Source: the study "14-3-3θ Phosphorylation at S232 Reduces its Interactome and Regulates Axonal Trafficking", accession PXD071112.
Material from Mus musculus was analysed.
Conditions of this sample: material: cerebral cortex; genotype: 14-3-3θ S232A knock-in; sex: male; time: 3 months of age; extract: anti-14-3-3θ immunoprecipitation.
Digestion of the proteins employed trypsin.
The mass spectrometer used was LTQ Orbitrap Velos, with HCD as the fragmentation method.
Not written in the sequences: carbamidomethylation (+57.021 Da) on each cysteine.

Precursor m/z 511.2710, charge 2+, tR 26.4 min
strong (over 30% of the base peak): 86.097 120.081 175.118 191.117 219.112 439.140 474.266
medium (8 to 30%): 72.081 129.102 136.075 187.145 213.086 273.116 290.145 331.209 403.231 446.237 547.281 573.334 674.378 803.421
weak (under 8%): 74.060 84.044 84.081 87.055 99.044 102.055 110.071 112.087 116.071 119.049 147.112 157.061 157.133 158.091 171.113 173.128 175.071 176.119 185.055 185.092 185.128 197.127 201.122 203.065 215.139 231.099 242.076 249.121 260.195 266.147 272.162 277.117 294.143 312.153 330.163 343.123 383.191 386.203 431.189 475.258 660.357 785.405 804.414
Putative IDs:
* AFETVAIDR, moderate
* AFETVALDR, very weak
Assigned peaks for the first candidate: 175.12 is y1, 290.15 is y2, 403.23 is y3, 474.27 is y4, 573.33 is y5, 674.38 is y6, 803.42 is y7, 219.11 is b2, 158.09 is y1-NH3, 273.12 is y2-NH3, 386.20 is y3-NH3, 785.41 is y7-H2O, 431.19 is b4-H2O, 191.12 is a2, 157.13 is internal AI-CO, 171.11 is internal VA, 173.13 is internal TV-CO, 185.13 is internal AI, 201.12 is internal TV, 213.09 is internal ET-H2O, 231.10 is internal ET, 249.12 is internal FE-CO, 272.16 is internal TVA, 277.12 is internal FE, 312.15 is internal ETV-H2O, 330.16 is internal ETV, 72.08 is V immonium, 74.06 is T immonium, 84.04 is E-H2O immonium, 86.10 is L/I immonium, 102.06 is E immonium, 112.09 is R-NH3 immonium, 120.08 is F immonium, 176.12 is y1 iso1